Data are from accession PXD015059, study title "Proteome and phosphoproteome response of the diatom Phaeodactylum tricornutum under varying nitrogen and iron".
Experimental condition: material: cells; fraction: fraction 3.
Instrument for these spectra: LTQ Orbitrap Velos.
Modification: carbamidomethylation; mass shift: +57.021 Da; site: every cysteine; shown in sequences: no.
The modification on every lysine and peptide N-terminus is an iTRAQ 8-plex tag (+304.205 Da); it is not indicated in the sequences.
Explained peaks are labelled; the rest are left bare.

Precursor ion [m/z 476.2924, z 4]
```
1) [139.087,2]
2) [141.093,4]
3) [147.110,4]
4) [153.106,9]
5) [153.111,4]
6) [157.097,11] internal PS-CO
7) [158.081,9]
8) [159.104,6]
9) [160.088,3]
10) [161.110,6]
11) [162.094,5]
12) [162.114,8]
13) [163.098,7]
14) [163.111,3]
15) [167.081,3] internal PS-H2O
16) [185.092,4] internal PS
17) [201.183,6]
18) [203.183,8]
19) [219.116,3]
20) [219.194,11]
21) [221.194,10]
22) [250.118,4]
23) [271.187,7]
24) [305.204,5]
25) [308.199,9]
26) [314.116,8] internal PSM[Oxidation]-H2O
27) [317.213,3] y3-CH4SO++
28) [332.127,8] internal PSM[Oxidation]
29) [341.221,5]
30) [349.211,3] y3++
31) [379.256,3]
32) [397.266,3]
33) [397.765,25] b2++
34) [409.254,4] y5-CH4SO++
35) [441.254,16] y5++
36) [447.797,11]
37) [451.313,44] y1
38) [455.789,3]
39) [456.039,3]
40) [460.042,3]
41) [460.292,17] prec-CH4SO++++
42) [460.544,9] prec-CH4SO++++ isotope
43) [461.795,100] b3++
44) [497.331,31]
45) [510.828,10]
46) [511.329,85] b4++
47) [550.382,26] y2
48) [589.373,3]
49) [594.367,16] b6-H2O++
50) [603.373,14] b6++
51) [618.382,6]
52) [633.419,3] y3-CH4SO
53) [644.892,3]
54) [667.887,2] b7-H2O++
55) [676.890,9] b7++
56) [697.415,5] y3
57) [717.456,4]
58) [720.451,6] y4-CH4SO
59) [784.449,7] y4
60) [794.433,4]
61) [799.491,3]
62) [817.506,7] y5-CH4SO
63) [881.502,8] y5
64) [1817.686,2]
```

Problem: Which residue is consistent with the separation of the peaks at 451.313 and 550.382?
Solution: A difference of 99.069 is observed; it matches valine (V), residue mass 99.068.

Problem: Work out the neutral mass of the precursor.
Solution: It is 1901.140 Da, since (m/z − 1.00728) × 4 gives that value.

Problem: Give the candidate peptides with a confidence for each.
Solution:
- GKQVPSM[Oxidation]VK [confident, 99%]

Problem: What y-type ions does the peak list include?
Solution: y1, y2, y3, y4 and y5.